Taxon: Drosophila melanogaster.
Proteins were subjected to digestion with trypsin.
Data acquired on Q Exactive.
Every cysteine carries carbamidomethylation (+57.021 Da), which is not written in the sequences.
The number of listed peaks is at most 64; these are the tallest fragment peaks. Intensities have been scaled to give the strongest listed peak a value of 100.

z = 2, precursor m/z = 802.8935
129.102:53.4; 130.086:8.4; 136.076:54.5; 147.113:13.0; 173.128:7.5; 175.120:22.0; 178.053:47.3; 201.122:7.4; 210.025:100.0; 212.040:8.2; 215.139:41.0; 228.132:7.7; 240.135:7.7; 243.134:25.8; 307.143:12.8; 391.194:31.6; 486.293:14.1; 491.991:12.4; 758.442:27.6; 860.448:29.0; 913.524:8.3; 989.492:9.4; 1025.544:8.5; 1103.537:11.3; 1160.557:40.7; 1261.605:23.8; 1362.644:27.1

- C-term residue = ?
  R = arginine.

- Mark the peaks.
  175.12 y1 +R; 391.19 y3 +SE; 860.45 y7; 989.49 y8 +E; 1103.54 y9 +N; 1160.56 y10 +G; 1261.61 y11 +T; 1362.64 y12 +T; 243.13 b2 +LE; 215.14 a2

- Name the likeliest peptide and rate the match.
  LETTGNENELLSER
Confidence: 99%

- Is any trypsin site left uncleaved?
  There are none.

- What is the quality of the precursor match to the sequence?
  The calculated m/z comes out at 802.8917, for an error of +2.2 ppm.

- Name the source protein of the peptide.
  Neurabin-1 (Spn, M9NFI9), residues 1457 to 1470 (other genes whose proteins hold it: 1).

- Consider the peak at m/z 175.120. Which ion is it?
  m/z 175.120 corresponds to y1, i.e. the last residue (R), charge 1+.